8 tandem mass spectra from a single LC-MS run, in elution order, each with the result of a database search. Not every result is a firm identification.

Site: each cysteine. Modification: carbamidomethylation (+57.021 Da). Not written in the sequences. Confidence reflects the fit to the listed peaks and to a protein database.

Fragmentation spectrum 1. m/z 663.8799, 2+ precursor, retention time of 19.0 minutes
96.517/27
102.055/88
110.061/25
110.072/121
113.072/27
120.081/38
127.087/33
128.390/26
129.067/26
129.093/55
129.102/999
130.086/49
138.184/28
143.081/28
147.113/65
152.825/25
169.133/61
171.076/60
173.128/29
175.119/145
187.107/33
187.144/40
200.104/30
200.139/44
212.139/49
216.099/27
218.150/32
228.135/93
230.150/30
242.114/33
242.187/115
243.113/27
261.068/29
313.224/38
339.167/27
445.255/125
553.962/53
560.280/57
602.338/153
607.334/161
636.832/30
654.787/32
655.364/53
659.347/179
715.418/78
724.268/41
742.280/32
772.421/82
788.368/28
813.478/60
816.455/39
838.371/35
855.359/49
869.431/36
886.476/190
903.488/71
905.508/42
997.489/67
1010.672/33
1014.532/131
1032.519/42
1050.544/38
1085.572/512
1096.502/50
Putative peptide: IKAQNIVDQAAR (99%)
Peak identities: 175.119 [y1]; 242.187 [b2]; 313.224 [b3]; 445.255 [y4]; 560.280 [y5]; 607.334 [y11^2]; 655.364 [prec-NH3^2]; 659.347 [y6]; 886.476 [y8]; 1014.532 [y9]; 1085.572 [y10]

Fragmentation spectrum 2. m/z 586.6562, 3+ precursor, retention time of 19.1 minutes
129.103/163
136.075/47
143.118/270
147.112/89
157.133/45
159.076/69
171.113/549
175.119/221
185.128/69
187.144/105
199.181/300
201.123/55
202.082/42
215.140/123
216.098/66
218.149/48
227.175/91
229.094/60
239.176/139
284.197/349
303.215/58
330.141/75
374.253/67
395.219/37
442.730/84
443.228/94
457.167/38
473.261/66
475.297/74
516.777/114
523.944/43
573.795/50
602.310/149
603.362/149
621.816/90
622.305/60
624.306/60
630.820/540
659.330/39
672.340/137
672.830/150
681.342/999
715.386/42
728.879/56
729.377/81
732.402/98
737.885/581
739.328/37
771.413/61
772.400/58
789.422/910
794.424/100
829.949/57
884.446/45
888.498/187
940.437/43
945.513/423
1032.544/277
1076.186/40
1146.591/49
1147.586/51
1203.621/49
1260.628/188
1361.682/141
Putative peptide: VAIITGGNSGVGEQTAKR (99%)
Peak identities: 143.118 [a2]; 157.133 [internal AI-CO]; 159.076 [internal TG]; 171.113 [b2]; 175.119 [y1]; 185.128 [internal AI]; 187.144 [internal IT-CO]; 199.181 [internal II-CO]; 202.082 [internal NS]; 215.140 [internal IT]; 216.098 [internal TGG]; 227.175 [internal II]; 229.094 [internal GGN]; 284.197 [b3]; 303.215 [y2]; 330.141 [internal TGGN]; 374.253 [y3]; 395.219 [y7^2]; 473.261 [y9^2]; 475.297 [y4]; 516.777 [y10^2]; 573.795 [y11^2]; 602.310 [y12^2]; 603.362 [y5]; 621.816 [y13-H2O^2]; 622.305 [y13-NH3^2]; 630.820 [y13^2]; 672.340 [y14-H2O^2]; 672.830 [y14-NH3^2]; 681.342 [y14^2]; 728.879 [y15-H2O^2]; 729.377 [y15-NH3^2]; 732.402 [y6]; 737.885 [y15^2]; 771.413 [y7-H2O]; 772.400 [y7-NH3]; 789.422 [y7]; 794.424 [y16^2]; 829.949 [y17^2]; 888.498 [y8]; 945.513 [y9]; 1032.544 [y10]; 1146.591 [y11]; 1147.586 [y11 iso1]; 1203.621 [y12]; 1260.628 [y13]; 1361.682 [y14]

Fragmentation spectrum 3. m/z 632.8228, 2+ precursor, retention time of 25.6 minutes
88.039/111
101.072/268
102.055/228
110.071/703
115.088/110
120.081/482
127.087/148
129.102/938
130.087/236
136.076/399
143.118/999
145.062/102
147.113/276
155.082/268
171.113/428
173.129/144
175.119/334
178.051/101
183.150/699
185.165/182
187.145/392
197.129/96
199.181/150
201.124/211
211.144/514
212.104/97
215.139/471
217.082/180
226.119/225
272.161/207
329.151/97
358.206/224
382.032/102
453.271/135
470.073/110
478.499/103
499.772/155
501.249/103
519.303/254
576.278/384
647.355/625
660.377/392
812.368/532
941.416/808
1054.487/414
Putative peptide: IPIEGTYMQGR (99%)
Peak identities: 101.072 [immonium Q]; 102.055 [immonium E]; 136.076 [immonium Y]; 175.119 [y1]; 183.150 [a2]; 211.144 [b2]; 453.271 [b4]; 576.278 [y10^2]; 812.368 [y7]; 941.416 [y8]; 1054.487 [y9]

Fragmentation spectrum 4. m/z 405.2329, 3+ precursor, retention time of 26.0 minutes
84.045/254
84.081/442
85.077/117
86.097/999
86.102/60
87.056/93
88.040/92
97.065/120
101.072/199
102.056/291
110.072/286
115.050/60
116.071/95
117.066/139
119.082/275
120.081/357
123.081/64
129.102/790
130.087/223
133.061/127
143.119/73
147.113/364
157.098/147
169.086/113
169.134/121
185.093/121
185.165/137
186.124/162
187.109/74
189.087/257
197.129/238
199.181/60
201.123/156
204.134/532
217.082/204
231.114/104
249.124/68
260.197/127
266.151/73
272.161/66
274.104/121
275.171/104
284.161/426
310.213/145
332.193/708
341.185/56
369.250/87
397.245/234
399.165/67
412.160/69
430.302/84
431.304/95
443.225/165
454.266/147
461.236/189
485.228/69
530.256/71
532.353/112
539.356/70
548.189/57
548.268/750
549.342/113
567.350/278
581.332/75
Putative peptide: SPVILGVSEGAGK (99%)
Peak identities: 84.045 [immonium E-H2O]; 84.081 [immonium K-NH3]; 86.097 [immonium L/I]; 102.056 [immonium E]; 129.102 [y1-H2O]; 130.087 [y1-NH3]; 147.113 [y1]; 157.098 [a2]; 169.134 [internal PV-CO]; 185.093 [b2]; 186.124 [y2-H2O]; 187.109 [y2-NH3]; 189.087 [internal SE-CO]; 197.129 [internal PV]; 204.134 [y2]; 217.082 [internal SE]; 266.151 [b3-H2O]; 274.104 [internal SEG]; 275.171 [y3]; 284.161 [b3]; 310.213 [internal PVI]; 332.193 [y4]; 369.250 [a4]; 397.245 [b4]; 443.225 [y5-H2O]; 461.236 [y5]; 530.256 [y6-H2O]; 539.356 [a6]; 548.268 [y6]; 549.342 [b6-H2O]; 567.350 [b6]

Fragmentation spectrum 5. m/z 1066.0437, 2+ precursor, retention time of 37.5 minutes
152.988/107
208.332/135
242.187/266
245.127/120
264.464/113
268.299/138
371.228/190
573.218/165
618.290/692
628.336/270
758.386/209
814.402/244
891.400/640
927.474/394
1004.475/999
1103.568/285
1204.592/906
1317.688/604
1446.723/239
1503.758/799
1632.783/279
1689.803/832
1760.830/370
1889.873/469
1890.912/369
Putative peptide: LKEAGEGEITVLCIGGEEAR (99%)
Peak identities: 242.187 [b2]; 371.228 [b3]; 618.290 [y6]; 628.336 [b6]; 814.402 [b8]; 891.400 [y8]; 927.474 [b9]; 1004.475 [y9]; 1103.568 [y10]; 1204.592 [y11]; 1317.688 [y12]; 1446.723 [y13]; 1503.758 [y14]; 1632.783 [y15]; 1689.803 [y16]; 1760.830 [y17]; 1889.873 [y18]

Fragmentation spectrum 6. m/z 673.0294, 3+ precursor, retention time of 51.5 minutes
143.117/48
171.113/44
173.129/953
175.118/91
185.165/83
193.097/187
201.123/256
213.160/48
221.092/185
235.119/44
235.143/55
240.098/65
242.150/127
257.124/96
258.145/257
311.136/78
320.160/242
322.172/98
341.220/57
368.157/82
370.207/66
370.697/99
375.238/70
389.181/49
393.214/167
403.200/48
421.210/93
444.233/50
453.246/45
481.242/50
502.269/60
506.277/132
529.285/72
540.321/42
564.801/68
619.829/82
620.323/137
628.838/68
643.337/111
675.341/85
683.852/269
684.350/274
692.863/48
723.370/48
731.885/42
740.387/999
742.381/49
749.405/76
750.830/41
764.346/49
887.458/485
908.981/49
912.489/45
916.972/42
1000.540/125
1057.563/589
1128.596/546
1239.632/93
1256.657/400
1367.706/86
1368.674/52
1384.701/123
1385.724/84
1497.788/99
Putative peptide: SIGYVIQQAGLFPHMTVR (99%)
Peak identities: 143.117 [internal IG-CO]; 171.113 [internal IG]; 173.129 [a2]; 175.118 [y1]; 185.165 [internal VI-CO]; 193.097 [internal GY-CO]; 201.123 [b2]; 213.160 [internal VI]; 221.092 [internal GY]; 235.119 [internal PH]; 242.150 [internal IQ]; 257.124 [internal QQ]; 258.145 [b3]; 320.160 [internal GYV]; 322.172 [y5^2]; 341.220 [internal VIQ]; 370.207 [internal IQQ]; 370.697 [y6^2]; 375.238 [y3]; 393.214 [a4]; 403.200 [b4-H2O]; 421.210 [b4]; 444.233 [y7^2]; 502.269 [b5-H2O]; 506.277 [y4]; 529.285 [y9^2]; 564.801 [y10^2]; 619.829 [y11-H2O^2]; 620.323 [y11-NH3^2]; 628.838 [y11^2]; 643.337 [y5]; 683.852 [y12-H2O^2]; 684.350 [y12-NH3^2]; 692.863 [y12^2]; 723.370 [y6-NH3]; 740.387 [y6]; 749.405 [y13^2]; 887.458 [y7]; 908.981 [y16^2]; 1000.540 [y8]; 1057.563 [y9]; 1128.596 [y10]; 1239.632 [y11-NH3]; 1256.657 [y11]; 1367.706 [y12-NH3]; 1497.788 [y13]

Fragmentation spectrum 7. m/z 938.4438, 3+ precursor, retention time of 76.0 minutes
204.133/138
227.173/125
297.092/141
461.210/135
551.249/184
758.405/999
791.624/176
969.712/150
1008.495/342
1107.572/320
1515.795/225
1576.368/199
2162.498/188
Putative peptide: DSM(ox)SGTFNDIDVPPTLVSFAVDVADGK (60%)
Peak identities: 204.133 [y2]; 758.405 [y15^2]; 1008.495 [y10]; 1107.572 [y11]; 1515.795 [y15]

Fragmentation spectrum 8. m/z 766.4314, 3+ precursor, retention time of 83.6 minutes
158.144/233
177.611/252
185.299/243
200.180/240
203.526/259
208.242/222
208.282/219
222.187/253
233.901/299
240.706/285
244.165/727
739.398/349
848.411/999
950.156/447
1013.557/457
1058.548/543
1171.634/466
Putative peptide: FHTIYWPIILM(ox)ALDLPLPK (90%)
Peak identities: 244.165 [y2]; 848.411 [b6]; 1058.548 [b8]; 1171.634 [b9]

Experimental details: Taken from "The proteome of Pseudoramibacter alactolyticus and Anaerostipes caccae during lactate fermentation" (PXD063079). Species in the dataset: Anaerostipes caccae and Pseudoramibacter alactolyticus. Digested with trypsin. These are HCD spectra acquired on Q Exactive.